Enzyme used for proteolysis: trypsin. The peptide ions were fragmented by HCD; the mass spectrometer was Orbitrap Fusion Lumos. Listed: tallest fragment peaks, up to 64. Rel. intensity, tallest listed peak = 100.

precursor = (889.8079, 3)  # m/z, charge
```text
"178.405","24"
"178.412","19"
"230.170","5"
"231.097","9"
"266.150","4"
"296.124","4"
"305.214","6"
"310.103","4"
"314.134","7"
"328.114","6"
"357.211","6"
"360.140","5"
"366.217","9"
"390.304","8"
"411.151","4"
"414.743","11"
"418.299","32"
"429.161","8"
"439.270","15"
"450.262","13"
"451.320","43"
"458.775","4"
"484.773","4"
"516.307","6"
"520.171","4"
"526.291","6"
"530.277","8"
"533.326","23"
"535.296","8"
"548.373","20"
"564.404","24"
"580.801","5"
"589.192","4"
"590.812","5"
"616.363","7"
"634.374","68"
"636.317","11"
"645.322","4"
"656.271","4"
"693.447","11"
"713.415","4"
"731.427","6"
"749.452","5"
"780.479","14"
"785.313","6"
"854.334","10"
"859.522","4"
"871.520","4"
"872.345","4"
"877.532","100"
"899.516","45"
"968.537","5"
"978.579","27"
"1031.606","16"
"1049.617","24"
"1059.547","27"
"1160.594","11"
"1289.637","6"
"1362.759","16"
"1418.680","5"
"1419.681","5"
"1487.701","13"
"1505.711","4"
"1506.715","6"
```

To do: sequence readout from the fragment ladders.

The precursor at m/z 889.8079, charge 3+, has a neutral mass of 2666.402 Da.

y series, read from the C-terminus, beginning at water plus a proton (19.018):
y1 451.320: +432.302 = K(+304.21)
y2 564.404: +113.084 = L/I
y3 693.447: +129.043 = E
y4 780.479: +87.032 = S
y5 877.532: +97.053 = P
y6 978.579: +101.047 = T
y7 1049.617: +71.038 = A
Last y -> MH+ (whole peptide): 1617.79 = a gap that this step does not resolve

b ions in order from the N-terminus, measured from a proton (1.007):
b1 418.299: +417.292 = L/I with the terminal +304.21
b2 533.326: +115.027 = D
b3 634.374: +101.048 = T
b4 731.427: +97.053 = P
b6 899.516: +168.089 = a gap that may be A + P (this step gives no order)
b7 1059.547: +160.031 = C(+57.02)
b8 1160.594: +101.047 = T
b9 1289.637: +129.043 = E
b10 1418.680: +129.043 = E
b11 1505.711: +87.031 = S

Joining the ladders at b 1505.711 and y 1049.617: 113.09 = L/I

These singly charged ions give only part of the sequence: [TMTpro]-LDTP<gap 168.089>C[Carbamidomethyl]TEESLATPSELK[TMTpro]. Each L may be isoleucine.

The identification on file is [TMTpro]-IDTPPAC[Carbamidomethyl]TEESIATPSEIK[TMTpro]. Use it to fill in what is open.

PA weighs 168.090, for the gap of 168.089.
Whole peptide: calculated 2666.397 Da, measured 2666.402.

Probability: 0.99
Peak assignments: TE internal = 231.10, PPA internal = 266.15, DTP-H2O internal = 296.12, whole tag = 305.21, DTP internal = 314.13, TEE internal = 360.14, a1 = 390.30, b1 = 418.30, y5²⁺ = 439.27, y1 = 451.32, y7-H2O²⁺ = 516.31, C[Carbamidomethyl]TEE internal = 520.17, b2 = 533.33, y2 = 564.40, b3-H2O = 616.36, b3 = 634.37, PPAC[Carbamidomethyl]TE internal = 656.27, y3 = 693.45, b4-H2O = 713.42, b4 = 731.43, y4 = 780.48, y5-H2O = 859.52, a6 = 871.52, y5 = 877.53, b6 = 899.52, y6 = 978.58, y7-H2O = 1031.61, y7 = 1049.62, b7 = 1059.55, b8 = 1160.59, b9 = 1289.64, b10 = 1418.68, b10 isotope = 1419.68, b11-H2O = 1487.70, b11 = 1505.71, b11 isotope = 1506.72